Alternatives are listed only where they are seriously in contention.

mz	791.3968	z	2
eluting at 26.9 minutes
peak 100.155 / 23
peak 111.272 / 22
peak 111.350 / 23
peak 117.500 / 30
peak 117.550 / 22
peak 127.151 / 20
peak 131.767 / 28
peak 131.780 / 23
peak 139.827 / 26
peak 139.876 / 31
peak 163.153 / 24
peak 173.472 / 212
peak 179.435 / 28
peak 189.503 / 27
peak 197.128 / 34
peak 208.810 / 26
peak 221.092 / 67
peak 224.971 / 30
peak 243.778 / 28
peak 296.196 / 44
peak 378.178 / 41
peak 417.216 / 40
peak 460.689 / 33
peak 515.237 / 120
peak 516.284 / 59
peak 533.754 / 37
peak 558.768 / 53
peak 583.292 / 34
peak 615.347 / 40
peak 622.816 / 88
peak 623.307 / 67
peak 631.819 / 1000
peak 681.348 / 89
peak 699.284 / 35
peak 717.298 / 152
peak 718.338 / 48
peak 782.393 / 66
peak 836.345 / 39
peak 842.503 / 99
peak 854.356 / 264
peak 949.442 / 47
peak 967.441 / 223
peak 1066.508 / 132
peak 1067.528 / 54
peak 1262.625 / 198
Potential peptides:
1. YGVPVVLHSDHC(cam)AK (confident)
Modified residues: carbamidomethylation on C12
Precursor mass error: +1.3 ppm
Matched intensity: 77%
Bond coverage: 10 of 13
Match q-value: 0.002
From protein: Fructose-bisphosphate aldolase (SJAG_01310, B6K0B6)
Protein positions: 99-112
Taxon: Schizosaccharomyces japonicus
Observed mass: 1580.779 Da
Specificity: one end was not made by the enzyme
Peak annotations: 197.128: VP internal, 221.092: b2+, 296.196: VPV internal, 378.178: y3+, 417.216: b4+, 515.237: y4+, 516.284: b5+, 533.754: y9++, 583.292: y10++, 615.347: b6+, 622.816: y11-H2O++, 623.307: y11-NH3++, 631.819: y11++, 681.348: y12++, 699.284: y6-H2O+, 717.298: y6+, 718.338: b13++, 782.393: precursor-H2O++, 836.345: y7-H2O+, 854.356: y7+, 949.442: y8-H2O+, 967.441: y8+, 1066.508: y9+, 1262.625: y11+

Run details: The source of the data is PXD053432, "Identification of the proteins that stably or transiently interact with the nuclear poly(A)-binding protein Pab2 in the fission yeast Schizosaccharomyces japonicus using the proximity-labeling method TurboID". Species: Schizosaccharomyces japonicus. The study asks which proteins stably or transiently associate with the nuclear poly(A)-binding protein Pab2 in fission yeast Schizosaccharomyces japonicus, as part of work on Pab2's role in centromeric heterochromatin. Biotinylated proteins from a strain expressing Pab2-TurboID were compared with those from the untagged parental strain. Experimental condition: material: vegetative cells; genotype: Pab2-TurboID fusion; treatment: bait: Pab2-TurboID proximity labeling; extract: streptavidin enrichment of biotinylated proteins. Digestion was done with trypsin. Acquisition details: instrument Orbitrap Fusion, fragmentation HCD.